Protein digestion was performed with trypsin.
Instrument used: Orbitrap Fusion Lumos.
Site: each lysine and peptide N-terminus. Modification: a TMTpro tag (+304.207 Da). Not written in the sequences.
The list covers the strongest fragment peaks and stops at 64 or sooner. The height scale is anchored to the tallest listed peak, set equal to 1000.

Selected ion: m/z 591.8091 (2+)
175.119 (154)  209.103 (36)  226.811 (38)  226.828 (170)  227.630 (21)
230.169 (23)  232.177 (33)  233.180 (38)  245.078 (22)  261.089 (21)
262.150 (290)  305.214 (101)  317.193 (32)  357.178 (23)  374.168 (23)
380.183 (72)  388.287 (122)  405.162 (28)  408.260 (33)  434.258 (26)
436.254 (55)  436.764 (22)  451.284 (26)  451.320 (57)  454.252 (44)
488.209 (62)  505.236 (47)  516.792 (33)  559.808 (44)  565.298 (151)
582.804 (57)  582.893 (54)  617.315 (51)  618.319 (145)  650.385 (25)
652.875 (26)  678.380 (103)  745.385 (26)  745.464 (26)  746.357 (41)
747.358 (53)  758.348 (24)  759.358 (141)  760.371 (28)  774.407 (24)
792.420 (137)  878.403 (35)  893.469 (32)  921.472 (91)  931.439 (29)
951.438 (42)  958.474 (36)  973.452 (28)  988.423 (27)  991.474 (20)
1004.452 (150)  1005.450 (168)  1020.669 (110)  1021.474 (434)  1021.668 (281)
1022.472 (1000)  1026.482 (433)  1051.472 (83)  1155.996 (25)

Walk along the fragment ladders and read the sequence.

The uncharged mass of the precursor at m/z 591.8091 (2+) is 1181.604 Da.

y series, C-terminal residue first, counted from water plus a proton (19.018):
y1 175.119: +156.101 = R
y2 262.150: +87.031 = S
y4 505.236: +243.086 = a mass that would fit D + Q, or E + N, or G + W
y5 618.319: +113.083 = L/I
y6 747.358: +129.039 = E
Last y ion to MH+: 435.25 = M with the terminal +304.21

b series, N-terminal residue first, counted from a proton (1.007):
b1 436.254: +435.247 = M with the terminal +304.21
b2 565.298: +129.044 = E
b3 678.380: +113.082 = L/I
b4 792.420: +114.040 = N
b5 921.472: +129.052 = E
Step from the last b ion to MH+ less water: 243.13 = a mass that would fit R + S

The matched sequence, MEINESR, has a theoretical mass of 1181.604 Da. The ladders do not distinguish L from I.

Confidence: confident
Ion assignments: 262.15 y2, 175.12 y1, 565.30 b2, 618.32 y5, 792.42 b4, 678.38 b3, 305.21 cleaved tag, 921.47 b5, 488.21 y4-NH3, 582.80 prec-H2O++, 436.25 b1, 747.36 y6, 505.24 y4, 408.26 a1, 893.47 a5, 650.39 a3, 774.41 b4-H2O, 357.18 internal EIN, 374.17 y3-NH3, 991.47 b6-NH3